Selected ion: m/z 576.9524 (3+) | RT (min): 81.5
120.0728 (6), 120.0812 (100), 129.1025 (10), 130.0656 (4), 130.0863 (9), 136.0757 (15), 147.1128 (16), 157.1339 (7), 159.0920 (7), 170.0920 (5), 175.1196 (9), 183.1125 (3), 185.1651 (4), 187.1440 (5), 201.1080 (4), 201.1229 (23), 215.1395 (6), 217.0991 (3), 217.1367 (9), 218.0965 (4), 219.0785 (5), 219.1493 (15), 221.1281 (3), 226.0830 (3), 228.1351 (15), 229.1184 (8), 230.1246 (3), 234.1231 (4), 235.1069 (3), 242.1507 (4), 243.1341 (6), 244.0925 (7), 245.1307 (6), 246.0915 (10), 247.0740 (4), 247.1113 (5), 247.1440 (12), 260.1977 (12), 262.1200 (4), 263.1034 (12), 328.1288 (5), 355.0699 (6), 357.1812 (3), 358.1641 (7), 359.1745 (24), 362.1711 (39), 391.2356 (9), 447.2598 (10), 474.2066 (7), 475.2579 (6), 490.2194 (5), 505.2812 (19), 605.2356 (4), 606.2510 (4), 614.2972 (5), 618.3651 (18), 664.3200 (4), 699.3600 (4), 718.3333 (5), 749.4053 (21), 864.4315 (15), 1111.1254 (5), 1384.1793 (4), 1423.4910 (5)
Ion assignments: [(147.1128, "y1 +K"), (260.1977, "y2 +I"), (391.2356, "y3 +M"), (505.2812, "y4 +N"), (618.3651, "y5 +I"), (749.4053, "y6 +M"), (864.4315, "y7 +D"), (247.1440, "b2 +VF"), (362.1711, "b3 +D"), (475.2579, "b4 +I"), (129.1025, "y1-H2O"), (130.0863, "y1-NH3"), (219.1493, "a2"), (447.2598, "a4"), (201.1229, "int. DI-CO"), (215.1395, "int. IE-CO"), (217.1367, "int. MI-CO"), (218.0965, "int. NM-CO"), (219.0785, "int. DM-CO"), (226.0830, "int. EN-H2O"), (228.1351, "int. IN"), (229.1184, "int. DI"), (234.1231, "int. NF-CO"), (235.1069, "int. FD-CO"), (243.1341, "int. IE"), (244.0925, "int. EN"), (245.1307, "int. MI"), (246.0915, "int. NM"), (247.0740, "int. DM"), (262.1200, "int. NF"), (263.1034, "int. FD"), (359.1745, "int. MIN"), (120.0812, "imm F"), (230.1246, "int. DI M+1")]
Putative peptide: VFDIENFDMINMIK (99%)
PTMs: none | Molecular formula: C78H121N17O23S2 | Monoisotopic mass: 1727.8263 Da | Cleavages seen: 10 of 13 | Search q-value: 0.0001

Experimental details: Proteolysis was carried out with trypsin. The method of fragmentation was HCD.